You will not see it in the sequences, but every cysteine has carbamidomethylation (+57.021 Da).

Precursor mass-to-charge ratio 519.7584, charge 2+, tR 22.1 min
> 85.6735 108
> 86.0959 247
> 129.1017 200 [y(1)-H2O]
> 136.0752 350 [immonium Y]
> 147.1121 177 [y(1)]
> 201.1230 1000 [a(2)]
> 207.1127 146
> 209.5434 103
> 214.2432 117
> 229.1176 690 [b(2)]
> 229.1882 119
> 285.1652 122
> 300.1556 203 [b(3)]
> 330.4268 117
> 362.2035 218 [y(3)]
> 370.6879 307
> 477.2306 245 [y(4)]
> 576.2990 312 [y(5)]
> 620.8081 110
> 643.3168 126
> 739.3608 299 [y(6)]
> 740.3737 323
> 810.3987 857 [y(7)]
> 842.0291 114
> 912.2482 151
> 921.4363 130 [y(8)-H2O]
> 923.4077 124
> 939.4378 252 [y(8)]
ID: VEAYVDNTK - 0.99
Modifications: none | Molecular formula: C45H71N11O17 | Precursor mass error: -0.7 ppm | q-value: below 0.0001

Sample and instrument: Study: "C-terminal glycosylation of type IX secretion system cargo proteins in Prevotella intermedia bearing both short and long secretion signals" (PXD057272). organism=Prevotella intermedia ATCC 25611 = DSM 20706. Sample details: strain: ATCC 25611; medium: brain-heart infusion and tryptic soy broth with hemin, vitamin K and cysteine; time: 24 h growth. The peptides result from digestion with trypsin. MS used: Orbitrap Fusion Lumos.